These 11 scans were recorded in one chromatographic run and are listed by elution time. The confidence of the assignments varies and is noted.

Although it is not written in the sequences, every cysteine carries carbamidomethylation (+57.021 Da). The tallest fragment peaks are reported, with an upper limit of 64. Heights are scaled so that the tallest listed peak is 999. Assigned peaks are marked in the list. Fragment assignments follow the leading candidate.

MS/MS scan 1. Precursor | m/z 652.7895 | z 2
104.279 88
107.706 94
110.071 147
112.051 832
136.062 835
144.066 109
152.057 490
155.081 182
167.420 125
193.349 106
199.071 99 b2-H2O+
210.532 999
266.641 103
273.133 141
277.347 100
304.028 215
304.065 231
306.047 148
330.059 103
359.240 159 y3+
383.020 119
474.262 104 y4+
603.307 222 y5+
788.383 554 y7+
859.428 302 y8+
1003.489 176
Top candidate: DTDNAGQEDALR (90%)
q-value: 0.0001; Precursor neutral mass: 1303.564 Da

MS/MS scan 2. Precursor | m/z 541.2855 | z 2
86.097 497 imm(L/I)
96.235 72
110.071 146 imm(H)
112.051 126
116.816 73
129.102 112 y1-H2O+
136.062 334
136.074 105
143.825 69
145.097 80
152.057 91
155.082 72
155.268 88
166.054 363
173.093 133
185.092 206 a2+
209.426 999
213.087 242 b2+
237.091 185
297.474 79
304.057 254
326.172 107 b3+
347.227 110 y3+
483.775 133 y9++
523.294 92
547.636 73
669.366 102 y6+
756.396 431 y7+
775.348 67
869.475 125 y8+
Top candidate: DPLSANHSLK (90%)
Precursor neutral mass: 1080.556 Da

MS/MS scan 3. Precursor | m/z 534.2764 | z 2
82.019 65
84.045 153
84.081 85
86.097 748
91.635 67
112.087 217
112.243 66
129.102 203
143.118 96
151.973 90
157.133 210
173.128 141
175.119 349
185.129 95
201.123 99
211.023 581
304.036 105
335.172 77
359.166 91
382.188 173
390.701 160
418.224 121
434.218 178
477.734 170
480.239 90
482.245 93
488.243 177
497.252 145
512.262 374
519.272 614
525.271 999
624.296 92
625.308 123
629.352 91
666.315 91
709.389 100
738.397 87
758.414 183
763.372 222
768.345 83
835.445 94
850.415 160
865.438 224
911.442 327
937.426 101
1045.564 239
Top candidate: no peptide assigned
Precursor neutral mass: 1066.538 Da

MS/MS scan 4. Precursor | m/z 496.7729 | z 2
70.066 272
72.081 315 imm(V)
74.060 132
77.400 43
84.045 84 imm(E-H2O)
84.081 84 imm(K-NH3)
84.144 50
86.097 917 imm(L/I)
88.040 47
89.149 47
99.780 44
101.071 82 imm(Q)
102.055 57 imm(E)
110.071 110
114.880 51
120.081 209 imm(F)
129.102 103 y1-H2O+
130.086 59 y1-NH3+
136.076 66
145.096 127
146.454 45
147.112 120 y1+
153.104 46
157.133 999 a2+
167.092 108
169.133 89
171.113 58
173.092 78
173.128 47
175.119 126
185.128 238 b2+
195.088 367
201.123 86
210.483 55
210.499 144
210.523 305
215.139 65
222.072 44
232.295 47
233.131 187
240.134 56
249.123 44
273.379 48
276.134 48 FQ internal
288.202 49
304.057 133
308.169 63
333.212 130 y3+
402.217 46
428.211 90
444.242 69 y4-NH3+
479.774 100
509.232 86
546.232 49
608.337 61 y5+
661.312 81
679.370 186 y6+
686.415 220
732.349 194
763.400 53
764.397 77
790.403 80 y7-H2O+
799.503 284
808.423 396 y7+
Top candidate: AIEAFQSVK (85%) or something else (15%)
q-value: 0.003; Precursor neutral mass: 991.531 Da

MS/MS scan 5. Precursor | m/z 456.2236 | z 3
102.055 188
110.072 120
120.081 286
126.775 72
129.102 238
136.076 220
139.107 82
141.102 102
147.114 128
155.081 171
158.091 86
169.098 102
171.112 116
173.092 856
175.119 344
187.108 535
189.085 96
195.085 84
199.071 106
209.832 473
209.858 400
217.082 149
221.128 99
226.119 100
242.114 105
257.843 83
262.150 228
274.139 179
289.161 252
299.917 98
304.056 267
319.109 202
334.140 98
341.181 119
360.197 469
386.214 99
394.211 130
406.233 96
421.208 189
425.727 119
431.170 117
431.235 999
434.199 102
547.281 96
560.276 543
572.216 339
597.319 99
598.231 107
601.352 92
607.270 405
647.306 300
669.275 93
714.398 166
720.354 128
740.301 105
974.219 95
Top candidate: none found
Precursor neutral mass: 1365.649 Da

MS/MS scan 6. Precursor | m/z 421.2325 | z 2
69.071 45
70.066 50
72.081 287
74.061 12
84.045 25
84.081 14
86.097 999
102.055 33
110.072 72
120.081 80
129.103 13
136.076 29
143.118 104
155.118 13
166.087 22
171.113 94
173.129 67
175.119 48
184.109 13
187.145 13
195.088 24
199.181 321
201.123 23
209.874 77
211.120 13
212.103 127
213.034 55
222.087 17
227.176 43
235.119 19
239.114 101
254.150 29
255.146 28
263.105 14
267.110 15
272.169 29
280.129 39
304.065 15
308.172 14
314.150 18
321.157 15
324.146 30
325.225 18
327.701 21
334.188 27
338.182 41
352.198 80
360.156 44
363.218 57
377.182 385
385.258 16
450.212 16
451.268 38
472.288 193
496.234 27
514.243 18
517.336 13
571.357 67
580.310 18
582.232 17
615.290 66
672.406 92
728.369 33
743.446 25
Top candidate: unknown
Precursor neutral mass: 840.450 Da
Part of the spectrum fits: VATVSLPR, 2+, precursor 421.76. Ions: b2+ 171.113, y1+ 175.119, y3+ 385.258, y4+ 472.288, y5+ 571.357, y6+ 672.406, y7+ 743.446

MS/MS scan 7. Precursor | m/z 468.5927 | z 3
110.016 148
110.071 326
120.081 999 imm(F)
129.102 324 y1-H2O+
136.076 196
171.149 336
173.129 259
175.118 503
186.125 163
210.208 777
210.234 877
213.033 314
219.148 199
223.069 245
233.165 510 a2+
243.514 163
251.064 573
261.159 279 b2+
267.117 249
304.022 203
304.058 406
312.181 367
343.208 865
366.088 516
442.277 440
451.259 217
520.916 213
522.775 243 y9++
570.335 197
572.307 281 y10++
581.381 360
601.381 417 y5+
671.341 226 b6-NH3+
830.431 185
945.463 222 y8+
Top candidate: IFVVDNDGLQRK (90%)
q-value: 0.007; Precursor neutral mass: 1402.756 Da

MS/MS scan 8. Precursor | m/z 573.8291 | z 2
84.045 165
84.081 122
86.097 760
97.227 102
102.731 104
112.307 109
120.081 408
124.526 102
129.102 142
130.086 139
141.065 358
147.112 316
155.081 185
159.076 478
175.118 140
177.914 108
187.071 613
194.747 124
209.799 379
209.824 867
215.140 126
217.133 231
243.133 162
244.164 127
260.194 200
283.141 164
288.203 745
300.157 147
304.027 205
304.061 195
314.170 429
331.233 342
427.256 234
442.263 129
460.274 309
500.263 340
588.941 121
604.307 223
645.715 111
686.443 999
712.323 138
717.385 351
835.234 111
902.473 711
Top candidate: unassigned
Precursor neutral mass: 1145.644 Da

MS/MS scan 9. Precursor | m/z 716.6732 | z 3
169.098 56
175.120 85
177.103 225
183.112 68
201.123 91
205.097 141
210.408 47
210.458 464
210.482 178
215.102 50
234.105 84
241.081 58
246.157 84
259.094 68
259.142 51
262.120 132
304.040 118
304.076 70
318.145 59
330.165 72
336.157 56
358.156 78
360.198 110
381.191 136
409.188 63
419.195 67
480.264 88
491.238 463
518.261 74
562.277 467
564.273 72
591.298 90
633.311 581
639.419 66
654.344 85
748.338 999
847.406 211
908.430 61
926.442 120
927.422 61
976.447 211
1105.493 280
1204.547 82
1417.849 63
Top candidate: unidentified
Precursor neutral mass: 2146.998 Da

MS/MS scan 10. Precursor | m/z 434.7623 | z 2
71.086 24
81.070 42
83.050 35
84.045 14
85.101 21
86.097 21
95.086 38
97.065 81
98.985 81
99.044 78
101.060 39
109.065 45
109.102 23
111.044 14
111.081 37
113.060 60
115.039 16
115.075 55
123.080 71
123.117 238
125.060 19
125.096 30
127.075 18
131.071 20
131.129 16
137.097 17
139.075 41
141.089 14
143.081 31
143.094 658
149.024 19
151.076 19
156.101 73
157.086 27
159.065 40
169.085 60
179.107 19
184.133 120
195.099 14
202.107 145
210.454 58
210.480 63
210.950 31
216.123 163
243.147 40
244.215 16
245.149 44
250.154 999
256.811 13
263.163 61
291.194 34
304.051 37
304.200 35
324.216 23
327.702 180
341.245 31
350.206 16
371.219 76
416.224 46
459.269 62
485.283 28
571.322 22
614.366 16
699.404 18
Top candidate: unidentified
Precursor neutral mass: 867.510 Da

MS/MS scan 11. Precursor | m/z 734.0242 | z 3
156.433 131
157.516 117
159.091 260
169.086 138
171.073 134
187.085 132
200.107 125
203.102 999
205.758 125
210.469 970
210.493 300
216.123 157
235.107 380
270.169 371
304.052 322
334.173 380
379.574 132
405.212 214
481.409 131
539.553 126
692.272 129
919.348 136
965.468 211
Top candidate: unassigned
Precursor neutral mass: 2199.051 Da

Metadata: Biological source: Toxoplasma gondii. Enzyme: trypsin. Analysis was carried out on Q Exactive HF.